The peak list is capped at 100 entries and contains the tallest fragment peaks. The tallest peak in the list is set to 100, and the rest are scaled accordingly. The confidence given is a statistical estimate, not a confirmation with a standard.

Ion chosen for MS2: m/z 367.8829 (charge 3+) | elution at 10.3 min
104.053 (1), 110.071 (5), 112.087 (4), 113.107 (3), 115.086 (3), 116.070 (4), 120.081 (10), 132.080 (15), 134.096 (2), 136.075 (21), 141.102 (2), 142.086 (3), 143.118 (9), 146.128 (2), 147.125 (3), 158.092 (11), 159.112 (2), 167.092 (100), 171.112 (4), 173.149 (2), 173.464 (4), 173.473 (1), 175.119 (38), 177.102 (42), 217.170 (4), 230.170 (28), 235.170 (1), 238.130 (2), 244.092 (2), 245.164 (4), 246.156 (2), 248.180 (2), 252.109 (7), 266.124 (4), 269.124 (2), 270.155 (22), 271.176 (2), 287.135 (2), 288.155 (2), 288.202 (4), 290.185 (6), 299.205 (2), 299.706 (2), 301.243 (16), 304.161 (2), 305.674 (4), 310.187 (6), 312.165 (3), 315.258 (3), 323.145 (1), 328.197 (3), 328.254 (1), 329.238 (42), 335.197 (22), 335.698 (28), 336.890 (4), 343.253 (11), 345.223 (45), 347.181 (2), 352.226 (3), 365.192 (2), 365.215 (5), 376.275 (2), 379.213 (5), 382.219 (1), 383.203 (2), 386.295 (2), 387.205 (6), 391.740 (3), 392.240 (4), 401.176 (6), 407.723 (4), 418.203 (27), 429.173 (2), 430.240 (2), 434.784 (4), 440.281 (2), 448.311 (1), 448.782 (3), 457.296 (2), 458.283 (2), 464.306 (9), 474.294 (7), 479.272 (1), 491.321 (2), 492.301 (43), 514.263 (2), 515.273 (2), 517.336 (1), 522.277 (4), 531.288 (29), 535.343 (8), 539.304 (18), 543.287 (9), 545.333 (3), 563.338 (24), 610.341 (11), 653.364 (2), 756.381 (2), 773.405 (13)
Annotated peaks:
175.119,y1
288.202,y2
345.223,y3
539.304,y4
270.155,y4++
610.341,y5
305.674,y5++
773.405,y6
387.205,y6++
329.238,b1
492.301,b2
563.338,b3
379.213,b4++
407.723,b5++
158.092,y1-NH3
271.176,y2-NH3
328.197,y3-NH3
522.277,y4-NH3
756.381,y6-NH3
474.294,b2-H2O
545.333,b3-H2O
301.243,a1
464.306,a2
535.343,a3
143.118,int. GL-CO
171.112,int. GL
238.130,int. AH(cam)-CO
252.109,int. H(cam)G
266.124,int. AH(cam)
323.145,int. AH(cam)G
365.192,int. H(cam)GL
110.071,imm H
112.087,imm R-NH3
136.075,imm Y
230.170,tag ion
Call: (tmt)-VYAH(cam)GLR (confidence 0.90)
Monoisotopic mass: 1100.6294 Da; Bonds covered: 6 of 6; From protein: Aconitate hydratase, mitochondrial (CTHT_0048840, G0SB45); Precursor neutral mass: 1100.627 Da; Residues the ladder does not order: none

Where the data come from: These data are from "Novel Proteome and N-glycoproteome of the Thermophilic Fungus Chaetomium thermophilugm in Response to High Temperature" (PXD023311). Material from Thermochaetoides thermophila was analysed. The sample: strain: CGMCC 3.17990; material: mycelium; medium: CCM medium; time: 3 days growth; temperature: 30, 50 and 55 °C mixed in one TMT set; fraction: 4. For digestion, trypsin was used. Note that the data were acquired on Q Exactive Plus with HCD fragmentation.